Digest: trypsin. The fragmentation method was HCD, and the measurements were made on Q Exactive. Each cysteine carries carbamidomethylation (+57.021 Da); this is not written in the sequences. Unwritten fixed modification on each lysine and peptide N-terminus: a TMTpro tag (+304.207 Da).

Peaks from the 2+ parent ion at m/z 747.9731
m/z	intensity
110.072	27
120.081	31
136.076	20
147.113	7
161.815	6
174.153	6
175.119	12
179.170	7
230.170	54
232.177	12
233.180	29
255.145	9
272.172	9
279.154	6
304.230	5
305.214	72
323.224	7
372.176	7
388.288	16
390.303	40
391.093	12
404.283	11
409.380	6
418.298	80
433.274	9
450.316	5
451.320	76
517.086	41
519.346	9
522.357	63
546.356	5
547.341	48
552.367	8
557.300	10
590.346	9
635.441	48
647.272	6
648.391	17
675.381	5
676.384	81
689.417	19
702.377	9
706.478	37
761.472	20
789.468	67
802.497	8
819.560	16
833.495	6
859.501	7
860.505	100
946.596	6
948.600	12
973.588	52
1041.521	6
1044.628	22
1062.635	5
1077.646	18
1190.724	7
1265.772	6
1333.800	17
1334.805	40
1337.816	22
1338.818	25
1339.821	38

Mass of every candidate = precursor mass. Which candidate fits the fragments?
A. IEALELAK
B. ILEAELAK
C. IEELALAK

IEELALAK, candidate C.

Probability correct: 95%
Ion assignments: 305.21 [tag ion], 372.18 [internal-EEL], 390.30 [a1+], 418.30 [b1+], 451.32 [y1+], 519.35 [a2+], 522.36 [y2+], 547.34 [b2+], 635.44 [y3+], 648.39 [a3+], 676.38 [b3+], 706.48 [y4+], 761.47 [a4+], 789.47 [b4+], 819.56 [y5+], 860.51 [b5+], 948.60 [y6+], 973.59 [b6+], 1044.63 [b7+], 1077.65 [y7+]